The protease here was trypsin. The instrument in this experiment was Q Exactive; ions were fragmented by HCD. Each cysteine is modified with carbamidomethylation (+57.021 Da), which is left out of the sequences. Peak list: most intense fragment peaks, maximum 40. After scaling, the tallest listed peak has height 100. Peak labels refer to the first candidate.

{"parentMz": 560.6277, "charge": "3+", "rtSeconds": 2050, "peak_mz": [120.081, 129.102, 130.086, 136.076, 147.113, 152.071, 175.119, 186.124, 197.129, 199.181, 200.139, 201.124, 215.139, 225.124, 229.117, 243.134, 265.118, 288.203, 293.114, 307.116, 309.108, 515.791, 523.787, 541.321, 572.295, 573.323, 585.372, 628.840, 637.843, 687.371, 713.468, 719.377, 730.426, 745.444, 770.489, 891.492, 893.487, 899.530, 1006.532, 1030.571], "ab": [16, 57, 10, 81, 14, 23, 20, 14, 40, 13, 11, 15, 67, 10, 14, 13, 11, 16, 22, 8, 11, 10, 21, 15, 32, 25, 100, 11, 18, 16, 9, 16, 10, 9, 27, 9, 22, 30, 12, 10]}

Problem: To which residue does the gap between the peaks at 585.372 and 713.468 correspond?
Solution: They sit 128.096 apart, and that matches lysine (K) (residue mass 128.095).

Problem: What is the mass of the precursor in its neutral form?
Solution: Result 1678.861 Da; calc: (m/z − 1.00728) × 3.

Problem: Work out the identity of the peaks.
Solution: 175.119 -> y1 | 288.203 -> y2 | 585.372 -> y5 | 713.468 -> y6 | 770.489 -> y7 | 899.530 -> y8 | 523.787 -> y9^2+ | 573.323 -> y10^2+ | 637.843 -> y11^2+ | 719.377 -> y12^2+ | 243.134 -> b2 | 186.124 -> y3-H2O^2+ | 541.321 -> y10-CH4SO^2+ | 628.840 -> y11-H2O^2+ | 687.371 -> y12-CH4SO^2+ | 225.124 -> b2-H2O | 215.139 -> a2 | 197.129 -> int PV | 201.124 -> int VT | 229.117 -> int EV | 265.118 -> int YE-CO | 293.114 -> int YE | 136.076 -> immonium Y

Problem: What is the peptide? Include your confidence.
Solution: ELYEVM[Oxidation]EGKPVTIR
Probability: 0.99

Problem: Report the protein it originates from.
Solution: Pyruvate, phosphate dikinase (ppdK, B0MAG9, Anaerostipes caccae), residues 604 to 617.